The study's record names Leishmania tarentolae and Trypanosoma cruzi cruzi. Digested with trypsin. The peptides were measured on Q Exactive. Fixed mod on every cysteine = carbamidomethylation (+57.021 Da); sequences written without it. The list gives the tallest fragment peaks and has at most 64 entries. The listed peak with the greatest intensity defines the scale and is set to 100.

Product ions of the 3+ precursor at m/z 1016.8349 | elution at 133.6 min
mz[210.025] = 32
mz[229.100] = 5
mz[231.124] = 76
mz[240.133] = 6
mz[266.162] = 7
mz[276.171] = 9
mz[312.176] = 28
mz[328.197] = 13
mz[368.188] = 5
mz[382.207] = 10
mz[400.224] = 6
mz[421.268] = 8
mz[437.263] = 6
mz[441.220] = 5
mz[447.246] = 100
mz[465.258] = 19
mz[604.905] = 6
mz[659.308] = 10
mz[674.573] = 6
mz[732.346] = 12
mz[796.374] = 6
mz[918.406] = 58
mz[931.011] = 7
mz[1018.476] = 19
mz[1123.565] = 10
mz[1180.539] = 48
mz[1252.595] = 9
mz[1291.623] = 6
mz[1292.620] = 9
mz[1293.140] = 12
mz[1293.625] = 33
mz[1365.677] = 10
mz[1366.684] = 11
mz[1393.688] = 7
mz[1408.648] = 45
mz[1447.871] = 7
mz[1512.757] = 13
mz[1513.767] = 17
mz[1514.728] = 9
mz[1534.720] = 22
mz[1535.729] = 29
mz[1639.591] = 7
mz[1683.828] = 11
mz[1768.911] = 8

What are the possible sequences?
* AQKHPMTTLDELFKDIYVGEQYEHR [near certain]

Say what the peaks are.
- internal PM, 229.10
- internal KH, 266.16
- internal FK, 276.17
- y2, 312.18
- b3, 328.20
- a4, 437.26
- y3, 441.22
- b4-H2O, 447.25
- b4, 465.26
- internal PMTTLD, 659.31
- y5, 732.35
- y7, 918.41
- b10, 1123.57
- y9, 1180.54
- b11, 1252.60
- y21^2+, 1292.62
- y10, 1293.63
- b12, 1365.68
- b12 isotope, 1366.68
- y11, 1408.65
- b13, 1512.76
- b13 isotope, 1513.77
- y13, 1683.83

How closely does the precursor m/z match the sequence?
The m/z should be 1016.8343 in theory, so the error is +0.6 ppm.

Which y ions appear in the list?
y2, y3, y5, y7, y9, y10, y11, y13 and y21.